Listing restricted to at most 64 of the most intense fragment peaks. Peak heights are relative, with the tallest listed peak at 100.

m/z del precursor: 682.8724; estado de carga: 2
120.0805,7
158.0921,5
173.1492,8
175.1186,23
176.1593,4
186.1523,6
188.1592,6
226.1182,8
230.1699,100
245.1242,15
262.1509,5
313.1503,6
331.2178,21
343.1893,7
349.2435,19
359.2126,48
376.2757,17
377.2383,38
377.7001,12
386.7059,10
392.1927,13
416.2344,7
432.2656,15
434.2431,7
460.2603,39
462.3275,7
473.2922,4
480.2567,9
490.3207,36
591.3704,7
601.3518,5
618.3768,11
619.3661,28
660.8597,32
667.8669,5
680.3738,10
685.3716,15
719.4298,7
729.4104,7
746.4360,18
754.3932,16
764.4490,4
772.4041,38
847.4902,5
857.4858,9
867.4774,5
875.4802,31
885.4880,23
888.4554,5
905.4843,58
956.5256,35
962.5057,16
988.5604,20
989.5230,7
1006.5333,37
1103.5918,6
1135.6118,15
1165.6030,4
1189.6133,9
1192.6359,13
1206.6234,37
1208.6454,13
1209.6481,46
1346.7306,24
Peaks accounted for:
tag ion 230.1699
y8 905.4843
b1 359.2126
b2 460.2603
b5 772.4041
y9 1006.5333
b7 956.5256
b6 885.4880
y1 175.1186
a1 331.2178
b5-H2O 754.3932
a2 432.2656
y2-NH3 245.1242
b4 685.3716
y3-NH3 392.1927
y6 680.3738
y4 480.2567
internal PQ 226.1182
F immonium 120.0805
b8 1103.5918
internal PQS 313.1503
y1-NH3 158.0921
y2 262.1509
y8-NH3 888.4554
b6-H2O 867.4774
Shortlist:
* [+229.1629]-ETPQSLAFSR (99%)
Modified residues: a TMT 6/10/11-plex tag on the N-terminus; Chemical formula: C57[13C]4H98N15[15N]O19; Calculated mass: 1363.7299 Da; Mass error: +0.3 ppm; Share of listed intensity explained: 50%; Bond coverage: 8 of 9; Measured neutral mass: 1363.730 Da

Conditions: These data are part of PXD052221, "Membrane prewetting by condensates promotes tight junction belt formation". Sample from Canis lupus familiaris. Enzyme used for proteolysis: trypsin. What were the spectra measured on? Orbitrap Fusion Lumos.